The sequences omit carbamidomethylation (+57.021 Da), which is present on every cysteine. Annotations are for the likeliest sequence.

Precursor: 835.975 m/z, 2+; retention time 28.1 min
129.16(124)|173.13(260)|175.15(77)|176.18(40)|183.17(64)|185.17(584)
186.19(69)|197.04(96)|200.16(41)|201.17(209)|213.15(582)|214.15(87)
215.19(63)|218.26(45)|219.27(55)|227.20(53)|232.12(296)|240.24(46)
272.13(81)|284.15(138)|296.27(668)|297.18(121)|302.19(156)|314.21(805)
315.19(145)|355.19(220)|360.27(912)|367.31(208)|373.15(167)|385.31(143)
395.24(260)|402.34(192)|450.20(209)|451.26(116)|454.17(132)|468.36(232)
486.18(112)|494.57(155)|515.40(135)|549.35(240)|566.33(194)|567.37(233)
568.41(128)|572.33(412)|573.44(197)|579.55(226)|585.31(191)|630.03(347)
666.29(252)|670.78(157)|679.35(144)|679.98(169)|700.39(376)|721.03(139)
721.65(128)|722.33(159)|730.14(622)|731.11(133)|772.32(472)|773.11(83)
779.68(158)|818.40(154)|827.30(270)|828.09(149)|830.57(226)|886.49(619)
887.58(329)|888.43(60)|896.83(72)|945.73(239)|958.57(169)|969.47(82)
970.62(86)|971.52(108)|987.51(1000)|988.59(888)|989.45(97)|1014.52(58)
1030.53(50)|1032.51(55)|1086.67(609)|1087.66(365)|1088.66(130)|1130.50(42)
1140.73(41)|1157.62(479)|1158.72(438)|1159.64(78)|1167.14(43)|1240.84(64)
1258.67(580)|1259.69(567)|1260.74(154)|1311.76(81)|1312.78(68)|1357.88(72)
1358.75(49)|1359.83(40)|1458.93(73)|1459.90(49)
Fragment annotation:
360.27,y3
572.33,y5
700.39,y6
886.49,y8
987.51,y9
1086.67,y10
1157.62,y11
579.55,y11^2
1258.67,y12
630.03,y12^2
1357.88,y13
679.35,y13^2
1458.93,y14
730.14,y14^2
779.68,y15^2
213.15,b2
314.21,b3
585.31,b6
971.52,b10
1311.76,b13
129.16,y1-H2O
969.47,y9-H2O
1140.73,y11-NH3
296.27,b3-H2O
395.24,b4-H2O
567.37,b6-H2O
185.17,a2
385.31,a4
573.44,y5 M+1
887.58,y8 M+1
1087.66,y10 M+1
1158.72,y11 M+1
1259.69,y12 M+1
1312.78,b13 M+1
1358.75,y13 M+1
1459.90,y14 M+1
Likeliest peptide: LVTVTAVTGEKPDGRK 0.99
Mods: none
Elemental formula: C72H127N21O24
Calculated monoisotopic mass: 1669.9363 Da
Matched intensity: 57%
Bonds covered: 11 of 15
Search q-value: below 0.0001
From protein: Acyl-CoA dehydrogenase FadE19 (MSMEI_4598, I7GDZ5)
Species: Mycolicibacterium smegmatis
Neutral mass: 1669.935 Da

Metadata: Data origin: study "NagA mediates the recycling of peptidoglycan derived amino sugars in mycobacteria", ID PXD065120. Sample source (organism): Mycolicibacterium smegmatis. The sample: material: whole cells; medium: Middlebrook 7H9; time: mid-exponential phase (OD600 0.8); genotype: wild type. Proteolytic enzyme: trypsin. Instrument used: Orbitrap Fusion. Low-resolution MS/MS; allow 0.5 m/z on fragment masses.